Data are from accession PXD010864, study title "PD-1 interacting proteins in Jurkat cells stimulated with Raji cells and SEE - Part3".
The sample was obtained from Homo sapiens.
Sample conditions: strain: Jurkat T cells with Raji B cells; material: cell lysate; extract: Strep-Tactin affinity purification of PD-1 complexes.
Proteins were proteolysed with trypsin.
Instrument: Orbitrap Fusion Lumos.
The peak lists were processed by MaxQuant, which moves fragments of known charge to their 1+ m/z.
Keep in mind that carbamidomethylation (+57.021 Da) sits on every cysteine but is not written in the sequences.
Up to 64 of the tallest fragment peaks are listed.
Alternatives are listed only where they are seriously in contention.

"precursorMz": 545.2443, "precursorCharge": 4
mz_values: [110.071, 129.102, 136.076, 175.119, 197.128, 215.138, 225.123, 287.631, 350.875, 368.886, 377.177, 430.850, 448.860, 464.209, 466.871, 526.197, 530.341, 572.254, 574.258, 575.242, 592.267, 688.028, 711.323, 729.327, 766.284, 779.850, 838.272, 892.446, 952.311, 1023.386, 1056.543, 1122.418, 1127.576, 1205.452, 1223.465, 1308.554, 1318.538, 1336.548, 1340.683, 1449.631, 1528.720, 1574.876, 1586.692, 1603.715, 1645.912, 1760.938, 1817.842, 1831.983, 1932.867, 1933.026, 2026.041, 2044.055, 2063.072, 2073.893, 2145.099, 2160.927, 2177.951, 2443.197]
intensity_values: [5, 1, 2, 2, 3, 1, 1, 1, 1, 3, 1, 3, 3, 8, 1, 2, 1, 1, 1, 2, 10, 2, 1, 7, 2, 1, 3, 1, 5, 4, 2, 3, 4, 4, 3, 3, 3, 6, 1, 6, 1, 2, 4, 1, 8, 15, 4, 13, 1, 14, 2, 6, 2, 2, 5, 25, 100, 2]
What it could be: {"NMDPLNDNVATLLHQSSDR with a calcium ion in place of two protons (+37.947 Da) (unlocalised)": "90%"}
Protein match: Myosin-10 (MYH10, P35580)
Location: 595-613
Protein's organism: Homo sapiens
Assigned peaks: 2177.951 -> prec, 592.267 -> y5, 464.209 -> y4, 729.327 -> y6, 1449.631 -> b13, 1336.548 -> b12, 110.071 -> imm(H), 952.311 -> b8, 1205.452 -> b11-H2O, 1817.842 -> y16, 1586.692 -> b14, 1127.576 -> y10, 1223.465 -> b11, 1318.538 -> b12-H2O, 838.272 -> b7, 1308.554 -> a12, 1122.418 -> b10, 175.119 -> y1, 1056.543 -> y9, 575.242 -> y5-NH3, 1340.683 -> y12, 287.631 -> y5-H2O 2+, 711.323 -> y6-H2O, 1932.867 -> y17, 377.177 -> y3